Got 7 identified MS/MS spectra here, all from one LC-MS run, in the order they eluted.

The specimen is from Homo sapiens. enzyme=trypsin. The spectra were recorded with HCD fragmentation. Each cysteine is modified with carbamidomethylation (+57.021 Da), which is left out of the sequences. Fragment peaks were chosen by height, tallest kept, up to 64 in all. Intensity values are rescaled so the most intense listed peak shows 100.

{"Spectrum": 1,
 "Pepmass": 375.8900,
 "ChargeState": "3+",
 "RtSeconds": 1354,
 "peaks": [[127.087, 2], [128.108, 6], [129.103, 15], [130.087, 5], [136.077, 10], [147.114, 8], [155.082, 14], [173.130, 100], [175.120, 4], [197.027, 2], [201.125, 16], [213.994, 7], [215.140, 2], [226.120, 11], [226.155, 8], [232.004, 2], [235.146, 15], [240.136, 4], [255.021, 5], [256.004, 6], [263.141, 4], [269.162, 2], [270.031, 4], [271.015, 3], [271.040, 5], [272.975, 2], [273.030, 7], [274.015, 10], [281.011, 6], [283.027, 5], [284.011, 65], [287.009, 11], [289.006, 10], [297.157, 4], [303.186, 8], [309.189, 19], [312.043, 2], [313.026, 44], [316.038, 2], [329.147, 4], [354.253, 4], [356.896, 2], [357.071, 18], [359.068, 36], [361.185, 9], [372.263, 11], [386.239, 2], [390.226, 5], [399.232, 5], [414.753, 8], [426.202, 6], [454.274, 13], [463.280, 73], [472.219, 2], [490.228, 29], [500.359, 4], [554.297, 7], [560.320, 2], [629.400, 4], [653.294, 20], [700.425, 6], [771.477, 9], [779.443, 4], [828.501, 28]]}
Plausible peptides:
1. SIPGAAEKPKK: 0.90
Molecular formula: C50H88N14O15
Calculated monoisotopic mass: 1124.6554 Da
Matched intensity: 46%
Cleavages seen: 7 of 10
Organism: Homo sapiens
Matched peaks:
- y1, 147.114
- y3, 372.263
- y4, 500.359
- y5, 629.400
- y7, 771.477
- y7++, 386.239
- y8, 828.501
- y8++, 414.753
- y9++, 463.280
- y9+++, 309.189
- b2, 201.125
- y1-H2O, 129.103
- y1-NH3, 130.087
- y3-H2O, 354.253
- y9-H2O++, 454.274
- a2, 173.130
- PGA internal, 226.120
- PGAA internal, 297.157
- GAAE internal, 329.147
- PGAAE internal, 426.202
- PGAAEK internal, 554.297

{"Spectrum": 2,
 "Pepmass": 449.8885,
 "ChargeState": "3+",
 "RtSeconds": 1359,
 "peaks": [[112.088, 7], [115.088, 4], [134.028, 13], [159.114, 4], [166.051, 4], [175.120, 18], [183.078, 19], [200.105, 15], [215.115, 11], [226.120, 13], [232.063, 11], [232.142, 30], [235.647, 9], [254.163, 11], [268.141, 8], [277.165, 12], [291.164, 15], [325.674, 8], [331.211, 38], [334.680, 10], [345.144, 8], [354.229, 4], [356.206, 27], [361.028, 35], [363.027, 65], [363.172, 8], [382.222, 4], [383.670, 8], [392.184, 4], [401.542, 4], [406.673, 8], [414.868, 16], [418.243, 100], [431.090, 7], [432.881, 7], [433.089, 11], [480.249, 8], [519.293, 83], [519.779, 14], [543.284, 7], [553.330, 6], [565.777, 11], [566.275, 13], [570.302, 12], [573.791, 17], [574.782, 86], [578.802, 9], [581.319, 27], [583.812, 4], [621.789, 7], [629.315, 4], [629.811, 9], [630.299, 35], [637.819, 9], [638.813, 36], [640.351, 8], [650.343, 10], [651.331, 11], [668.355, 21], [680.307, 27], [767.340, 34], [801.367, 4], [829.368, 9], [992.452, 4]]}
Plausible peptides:
1. AQRPQ[Deamidated]SCTSVGR: 0.95
2. AQRPQSCTSVGR at M+1: 0.05
Either deamidation, or the instrument picked a heavier isotope.
Molecular formula: C52H90N20O20S
Calculated monoisotopic mass: 1346.6361 Da
Matched intensity: 53%
Cleavages seen: 8 of 11
Organism: Homo sapiens
Matched peaks, assuming the first:
- y1, 175.120
- y2, 232.142
- y3, 331.211
- y4, 418.243
- y5, 519.293
- y9, 992.452
- y10++, 574.782
- y11++, 638.813
- b2, 200.105
- b3, 356.206
- b7, 829.368
- y2-NH3, 215.115
- y10-H2O++, 565.777
- y11-H2O++, 629.811
- y11-NH3++, 630.299
- b2-NH3, 183.078
- b6-H2O, 651.331
- b7-NH3++, 406.673
- RP internal, 254.163
- QRP internal, 382.222
- imm R-NH3, 112.088
- y10-H2O++ isotope, 566.275

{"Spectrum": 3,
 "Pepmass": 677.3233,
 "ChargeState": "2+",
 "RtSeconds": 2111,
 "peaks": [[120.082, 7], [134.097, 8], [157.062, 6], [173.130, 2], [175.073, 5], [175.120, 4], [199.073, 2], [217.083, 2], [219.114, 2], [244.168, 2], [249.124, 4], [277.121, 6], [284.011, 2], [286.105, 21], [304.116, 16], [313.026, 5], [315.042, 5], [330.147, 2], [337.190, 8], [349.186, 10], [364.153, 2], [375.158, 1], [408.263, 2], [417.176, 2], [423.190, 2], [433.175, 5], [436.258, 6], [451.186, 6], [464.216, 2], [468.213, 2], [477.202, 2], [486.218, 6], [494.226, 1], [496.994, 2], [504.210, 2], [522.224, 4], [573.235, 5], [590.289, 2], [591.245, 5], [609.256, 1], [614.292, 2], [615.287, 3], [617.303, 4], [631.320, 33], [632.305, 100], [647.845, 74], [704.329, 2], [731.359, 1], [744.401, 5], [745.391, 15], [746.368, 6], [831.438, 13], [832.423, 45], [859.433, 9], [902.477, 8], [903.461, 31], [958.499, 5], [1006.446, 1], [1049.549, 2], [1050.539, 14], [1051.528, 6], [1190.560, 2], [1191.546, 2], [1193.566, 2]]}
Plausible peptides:
1. SSEFASIPAN[Deamidated]SSR: 0.99
Molecular formula: C56H88N16O23
Calculated monoisotopic mass: 1352.6208 Da
Matched intensity: 58%
Cleavages seen: 9 of 12
Organism: Homo sapiens
Matched peaks:
- y1, 175.120
- y3, 349.186
- y4, 464.216
- y6, 632.305
- y7, 745.391
- y8, 832.423
- y9, 903.461
- y10, 1050.539
- y11++, 590.289
- b2, 175.073
- b3, 304.116
- b4, 451.186
- b5, 522.224
- b6, 609.256
- y6-H2O, 614.292
- b2-H2O, 157.062
- b3-H2O, 286.105
- b4-H2O, 433.175
- b5-H2O, 504.210
- b6-H2O, 591.245
- b7-H2O, 704.329
- a4, 423.190
- a5, 494.226
- SE-H2O internal, 199.073
- SE internal, 217.083
- FA internal, 219.114
- EF-CO internal, 249.124
- EF internal, 277.121
- SEF internal, 364.153
- imm F, 120.082

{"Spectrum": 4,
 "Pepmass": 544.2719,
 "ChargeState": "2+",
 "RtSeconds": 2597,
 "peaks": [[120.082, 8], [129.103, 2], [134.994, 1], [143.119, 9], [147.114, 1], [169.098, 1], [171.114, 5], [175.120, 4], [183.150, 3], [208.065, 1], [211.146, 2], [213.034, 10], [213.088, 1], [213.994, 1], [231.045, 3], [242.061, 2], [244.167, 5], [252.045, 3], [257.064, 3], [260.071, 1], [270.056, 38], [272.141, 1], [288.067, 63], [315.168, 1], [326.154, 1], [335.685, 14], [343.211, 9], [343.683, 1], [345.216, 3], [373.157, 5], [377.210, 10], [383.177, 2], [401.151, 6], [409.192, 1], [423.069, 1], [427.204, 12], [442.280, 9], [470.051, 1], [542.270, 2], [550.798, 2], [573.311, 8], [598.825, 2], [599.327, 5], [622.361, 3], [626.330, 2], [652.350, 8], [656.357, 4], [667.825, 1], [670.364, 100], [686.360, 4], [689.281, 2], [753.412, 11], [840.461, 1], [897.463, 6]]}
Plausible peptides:
1. CSGLPPMTPK: 0.99
Molecular formula: C46H78N12O14S2
Calculated monoisotopic mass: 1086.5202 Da
Matched intensity: 38%
Cleavages seen: 5 of 9
Organism: Homo sapiens
Matched peaks:
- y1, 147.114
- y2, 244.167
- y3, 345.216
- y5, 573.311
- y6, 670.364
- y6++, 335.685
- y1-H2O, 129.103
- y6-H2O, 652.350
- PPM internal, 326.154
- PPMT internal, 427.204

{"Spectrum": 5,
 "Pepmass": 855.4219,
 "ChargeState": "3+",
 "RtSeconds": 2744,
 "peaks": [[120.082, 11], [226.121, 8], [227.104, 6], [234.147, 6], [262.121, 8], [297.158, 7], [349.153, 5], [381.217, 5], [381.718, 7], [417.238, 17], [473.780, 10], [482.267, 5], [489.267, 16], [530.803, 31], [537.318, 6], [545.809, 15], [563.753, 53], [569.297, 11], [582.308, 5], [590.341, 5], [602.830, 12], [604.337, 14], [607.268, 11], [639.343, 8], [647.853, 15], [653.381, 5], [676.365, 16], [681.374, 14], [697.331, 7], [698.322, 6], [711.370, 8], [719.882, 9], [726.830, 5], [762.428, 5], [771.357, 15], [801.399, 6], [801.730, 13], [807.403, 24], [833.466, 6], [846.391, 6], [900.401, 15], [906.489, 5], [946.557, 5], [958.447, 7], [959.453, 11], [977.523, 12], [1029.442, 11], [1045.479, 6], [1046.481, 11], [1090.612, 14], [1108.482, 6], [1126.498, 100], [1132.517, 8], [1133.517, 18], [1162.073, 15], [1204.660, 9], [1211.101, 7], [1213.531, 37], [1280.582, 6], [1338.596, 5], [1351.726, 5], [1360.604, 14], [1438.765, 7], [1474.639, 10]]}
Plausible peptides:
1. GSPPSRVPQALNFSPEESDSTFSK: 0.99
Molecular formula: C111H170N30O40
Calculated monoisotopic mass: 2563.2191 Da
Matched intensity: 69%
Cleavages seen: 17 of 23
Organism: Homo sapiens
Matched peaks:
- y2, 234.147
- y3, 381.217
- y4, 482.267
- y5, 569.297
- y7, 771.357
- y8, 900.401
- y9, 1029.442
- y10, 1126.498
- y10++, 563.753
- y11, 1213.531
- y11++, 607.268
- y12, 1360.604
- y13, 1474.639
- y21++, 1162.073
- y22+++, 807.403
- b6, 582.308
- b7, 681.374
- b9, 906.489
- b10, 977.523
- b10++, 489.267
- b11, 1090.612
- b11++, 545.809
- b12, 1204.660
- b12++, 602.830
- b13, 1351.726
- b13++, 676.365
- b14, 1438.765
- b14++, 719.882
- y10-H2O, 1108.482
- b14-NH3++, 711.370
- a7, 653.381
- PQ internal, 226.121
- PE internal, 227.104
- NF internal, 262.121
- PQA internal, 297.158
- NFS internal, 349.153
- PPSRV internal, 537.318
- imm F, 120.082

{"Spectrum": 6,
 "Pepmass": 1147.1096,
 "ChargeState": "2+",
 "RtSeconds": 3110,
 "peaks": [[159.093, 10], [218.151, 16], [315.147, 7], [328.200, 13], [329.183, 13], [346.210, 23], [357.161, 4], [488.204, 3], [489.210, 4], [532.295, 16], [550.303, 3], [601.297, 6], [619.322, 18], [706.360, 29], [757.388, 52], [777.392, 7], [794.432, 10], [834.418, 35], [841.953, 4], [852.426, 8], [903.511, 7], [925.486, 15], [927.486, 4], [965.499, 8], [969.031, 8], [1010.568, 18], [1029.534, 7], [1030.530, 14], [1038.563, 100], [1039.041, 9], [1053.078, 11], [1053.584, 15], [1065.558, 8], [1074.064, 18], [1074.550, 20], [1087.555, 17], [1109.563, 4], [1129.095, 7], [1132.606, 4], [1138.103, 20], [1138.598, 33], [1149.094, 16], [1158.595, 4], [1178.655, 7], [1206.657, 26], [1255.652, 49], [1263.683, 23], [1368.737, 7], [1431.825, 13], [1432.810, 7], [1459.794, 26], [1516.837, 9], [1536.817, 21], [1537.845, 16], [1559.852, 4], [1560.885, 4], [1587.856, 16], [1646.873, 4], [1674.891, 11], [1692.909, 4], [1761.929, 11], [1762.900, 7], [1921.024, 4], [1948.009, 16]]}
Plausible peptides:
1. MGPAMLRPALPAGPVGASSWQAK: 0.99
Molecular formula: C102H165N29O27S2
Calculated monoisotopic mass: 2292.1871 Da
Matched intensity: 85%
Cleavages seen: 18 of 22
Organism: Homo sapiens
Matched peaks:
- y2, 218.151
- y3, 346.210
- y4, 532.295
- y5, 619.322
- y6, 706.360
- y7, 777.392
- y8, 834.418
- y10, 1030.530
- y11, 1087.555
- y12, 1158.595
- y13, 1255.652
- y14, 1368.737
- y16, 1536.817
- y17, 1692.909
- y18++, 903.511
- y19++, 969.031
- y21++, 1053.078
- b4, 357.161
- b5, 488.204
- b6, 601.297
- b7, 757.388
- b9, 925.486
- b10, 1038.563
- b12, 1206.657
- b13, 1263.683
- b15, 1459.794
- b16, 1516.837
- b17, 1587.856
- b17++, 794.432
- b18, 1674.891
- b19, 1761.929
- b20, 1948.009
- b22++, 1074.064
- y3-H2O, 328.200
- y3-NH3, 329.183
- b20-H2O++, 965.499
- b21-H2O++, 1029.534
- b22-NH3++, 1065.558
- a10, 1010.568
- a12, 1178.655
- parent-H2O++, 1138.103
- parent-NH3++, 1138.598
- WQ internal, 315.147
- SSWQ internal, 489.210
- imm W, 159.093
- y21++ isotope, 1053.584

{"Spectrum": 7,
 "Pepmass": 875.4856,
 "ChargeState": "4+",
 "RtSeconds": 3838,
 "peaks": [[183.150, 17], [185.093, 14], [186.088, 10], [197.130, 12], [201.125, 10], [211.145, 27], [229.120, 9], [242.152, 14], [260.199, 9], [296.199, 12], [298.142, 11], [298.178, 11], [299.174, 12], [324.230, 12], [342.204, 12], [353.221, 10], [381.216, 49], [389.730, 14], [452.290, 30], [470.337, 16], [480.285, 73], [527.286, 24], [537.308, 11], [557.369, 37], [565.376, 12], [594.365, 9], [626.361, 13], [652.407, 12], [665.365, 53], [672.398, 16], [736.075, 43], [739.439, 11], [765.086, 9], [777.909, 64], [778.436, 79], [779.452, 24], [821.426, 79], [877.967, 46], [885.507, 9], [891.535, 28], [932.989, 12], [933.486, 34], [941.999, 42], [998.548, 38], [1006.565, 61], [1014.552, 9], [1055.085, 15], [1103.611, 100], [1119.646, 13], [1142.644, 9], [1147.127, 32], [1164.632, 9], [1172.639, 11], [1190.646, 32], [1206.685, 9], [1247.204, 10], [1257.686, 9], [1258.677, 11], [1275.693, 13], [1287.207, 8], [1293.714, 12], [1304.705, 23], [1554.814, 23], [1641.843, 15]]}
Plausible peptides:
1. PSPVVGQLIDLSSPLIQLSPEADKENVDSPLLK: 0.99
Molecular formula: C156H260N38O52
Calculated monoisotopic mass: 3497.8869 Da
Matched intensity: 86%
Cleavages seen: 24 of 32
Organism: Homo sapiens
Matched peaks:
- y2, 260.199
- y4, 470.337
- y5, 557.369
- y6, 672.398
- y8, 885.507
- y9, 1014.552
- y10, 1142.644
- y11, 1257.686
- y14, 1554.814
- y14++, 777.909
- y15, 1641.843
- y15++, 821.426
- y16++, 877.967
- y17++, 941.999
- y18++, 998.548
- y19++, 1055.085
- y20++, 1103.611
- y20+++, 736.075
- y21++, 1147.127
- y21+++, 765.086
- y22++, 1190.646
- y24++, 1304.705
- b2, 185.093
- b4, 381.216
- b5, 480.285
- b6, 537.308
- b7, 665.365
- b9, 891.535
- b10, 1006.565
- b11, 1119.646
- b12, 1206.685
- b13, 1293.714
- y17-H2O++, 932.989
- y17-NH3++, 933.486
- b13-H2O, 1275.693
- a4, 353.221
- a5, 452.290
- PL-CO internal, 183.150
- GQ internal, 186.088
- PV internal, 197.130
- LS internal, 201.125
- PL internal, 211.145
- ID internal, 229.120
- QL internal, 242.152
- PVV internal, 296.199
- PEA internal, 298.142
- SPL internal, 298.178
- GQL internal, 299.174
- PLI internal, 324.230
- LID internal, 342.204
- PLIQL internal, 565.376
- PVVGQL internal, 594.365
- PLIQLS internal, 652.407